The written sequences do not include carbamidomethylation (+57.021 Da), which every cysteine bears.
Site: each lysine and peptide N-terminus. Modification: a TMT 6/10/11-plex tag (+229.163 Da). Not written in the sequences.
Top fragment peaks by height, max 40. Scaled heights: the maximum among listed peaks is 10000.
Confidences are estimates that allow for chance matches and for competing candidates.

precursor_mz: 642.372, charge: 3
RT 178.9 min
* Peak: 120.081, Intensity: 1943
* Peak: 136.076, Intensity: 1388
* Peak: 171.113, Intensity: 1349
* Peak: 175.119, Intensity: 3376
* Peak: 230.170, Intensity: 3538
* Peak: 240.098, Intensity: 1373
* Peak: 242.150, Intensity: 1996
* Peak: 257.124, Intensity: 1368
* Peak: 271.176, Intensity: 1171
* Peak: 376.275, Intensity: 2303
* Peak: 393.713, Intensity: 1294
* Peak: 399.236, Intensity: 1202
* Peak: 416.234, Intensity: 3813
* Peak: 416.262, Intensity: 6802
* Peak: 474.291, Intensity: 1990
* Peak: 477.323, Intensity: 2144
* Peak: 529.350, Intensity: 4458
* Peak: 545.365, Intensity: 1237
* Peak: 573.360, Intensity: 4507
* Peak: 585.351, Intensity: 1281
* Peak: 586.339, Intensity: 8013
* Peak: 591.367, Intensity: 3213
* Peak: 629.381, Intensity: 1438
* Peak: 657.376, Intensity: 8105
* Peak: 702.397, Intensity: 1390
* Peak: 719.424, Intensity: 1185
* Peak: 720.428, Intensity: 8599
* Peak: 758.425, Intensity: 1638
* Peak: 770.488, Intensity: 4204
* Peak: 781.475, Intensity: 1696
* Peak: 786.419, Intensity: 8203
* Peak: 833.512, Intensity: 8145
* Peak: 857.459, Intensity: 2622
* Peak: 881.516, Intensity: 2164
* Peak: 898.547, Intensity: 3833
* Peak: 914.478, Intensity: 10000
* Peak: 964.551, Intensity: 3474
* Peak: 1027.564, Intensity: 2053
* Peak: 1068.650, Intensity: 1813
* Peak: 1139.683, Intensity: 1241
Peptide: ADLGAEAGLQQLLGALR
Probability correct: 99%
Not ruled out: none
Modified residues: only the fixed ones
Calculated mass: 1924.0945 Da
Bonds covered: 11 of 16
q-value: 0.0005
Source protein: Sepiapterin reductase (SPR, P35270)
Precursor neutral mass: 1924.094 Da
Specificity: one end was not made by the enzyme
Stretches of unproven order: A1-D2, L3-G4, Q11-L12, G14-L16
Labelled peaks: internal LG = 171.113, y1 = 175.119, tag ion = 230.170, internal LQ = 242.150, internal QQ = 257.124, y2-NH3 = 271.176, y4-NH3 = 399.236, b2 = 416.234, y4 = 416.262, y5 = 529.350, b4 = 586.339, a5 = 629.381, b5 = 657.376, a6 = 758.425, y7 = 770.488, b6 = 786.419, b7 = 857.459, y8-NH3 = 881.516, y8 = 898.547, b8 = 914.478, b9 = 1027.564, y10 = 1068.650, y11 = 1139.683

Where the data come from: In terms of species, the sample is from Homo sapiens. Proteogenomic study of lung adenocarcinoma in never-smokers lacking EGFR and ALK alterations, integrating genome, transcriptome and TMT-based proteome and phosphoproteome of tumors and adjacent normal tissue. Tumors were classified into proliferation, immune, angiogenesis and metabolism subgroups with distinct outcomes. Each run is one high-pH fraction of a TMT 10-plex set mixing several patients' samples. Sample conditions: material: lung tissue; clinical group: never-smoker lung adenocarcinoma without EGFR or ALK alteration; extract: tryptic peptides, high-pH reversed-phase fraction, global proteome; fraction: 11. The digest was prepared with trypsin. Acquisition: HCD on Q Exactive.